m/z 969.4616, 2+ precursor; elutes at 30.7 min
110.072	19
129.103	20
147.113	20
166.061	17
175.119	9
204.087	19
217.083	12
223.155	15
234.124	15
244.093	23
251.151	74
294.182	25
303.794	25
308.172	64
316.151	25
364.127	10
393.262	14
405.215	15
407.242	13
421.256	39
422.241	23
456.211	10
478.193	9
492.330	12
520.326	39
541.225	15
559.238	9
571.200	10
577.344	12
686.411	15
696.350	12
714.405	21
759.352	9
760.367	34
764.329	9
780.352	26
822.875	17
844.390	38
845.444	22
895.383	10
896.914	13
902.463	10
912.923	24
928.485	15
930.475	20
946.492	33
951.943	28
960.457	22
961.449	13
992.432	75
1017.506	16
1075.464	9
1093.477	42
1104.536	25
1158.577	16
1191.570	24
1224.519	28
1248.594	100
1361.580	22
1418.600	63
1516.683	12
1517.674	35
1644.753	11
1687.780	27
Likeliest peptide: LHGLVGHMTPDNEDQFK (0.99)
Formula: C84H128N24O27S; Calculated mass: 1936.9101 Da; Intensity explained: 68%; Bond coverage: 14 of 16; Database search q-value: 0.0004; Source protein: Protein disulfide-isomerase (LOC116299976, A0A6P8I7L6); Position in protein: 1024-1040
Peaks accounted for:
110.072	19 imm. H
129.103	20 y(1)-18
147.113	20 y(1)
166.061	17 unassigned
175.119	9 unassigned
204.087	19 unassigned
217.083	12 unassigned
223.155	15 a(2)
234.124	15 unassigned
244.093	23 NE internal
251.151	74 b(2)
294.182	25 y(2)
303.794	25 unassigned
308.172	64 b(3)
316.151	25 unassigned
364.127	10 unassigned
393.262	14 a(4)
405.215	15 y(3)-17
407.242	13 HGLV internal
421.256	39 b(4)
422.241	23 y(3)
456.211	10 unassigned
478.193	9 unassigned
492.330	12 a(5)
520.326	39 b(5)
541.225	15 unassigned
559.238	9 unassigned
571.200	10 PDNED internal
577.344	12 b(6)
686.411	15 a(7)
696.350	12 unassigned
714.405	21 b(7)
759.352	9 unassigned
760.367	34 unassigned
764.329	9 unassigned
780.352	26 y(6)
822.875	17 b(15)^2
844.390	38 y(15)^2
845.444	22 b(8)
895.383	10 y(7)
896.914	13 unassigned
902.463	10 unassigned
912.923	24 y(16)^2
928.485	15 b(9)-18
930.475	20 unassigned
946.492	33 b(9)
951.943	28 unassigned
960.457	22 p-18^2
961.449	13 unassigned
992.432	75 y(8)
1017.506	16 unassigned
1075.464	9 y(9)-18
1093.477	42 y(9)
1104.536	25 unassigned
1158.577	16 b(11)
1191.570	24 unassigned
1224.519	28 y(10)
1248.594	100 unassigned
1361.580	22 y(11)
1418.600	63 y(12)
1516.683	12 b(14)
1517.674	35 y(13)
1644.753	11 b(15)
1687.780	27 y(15)

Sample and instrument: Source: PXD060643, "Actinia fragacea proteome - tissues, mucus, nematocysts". Biological source: Actinia fragacea. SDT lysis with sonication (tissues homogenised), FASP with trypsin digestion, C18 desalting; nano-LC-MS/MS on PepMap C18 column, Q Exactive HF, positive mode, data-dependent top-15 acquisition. Recorded for this sample: extract: SDT buffer protein extract, trypsin digest. Peptides were produced with trypsin as the protease. Instrument: Q Exactive HF; fragmentation: HCD.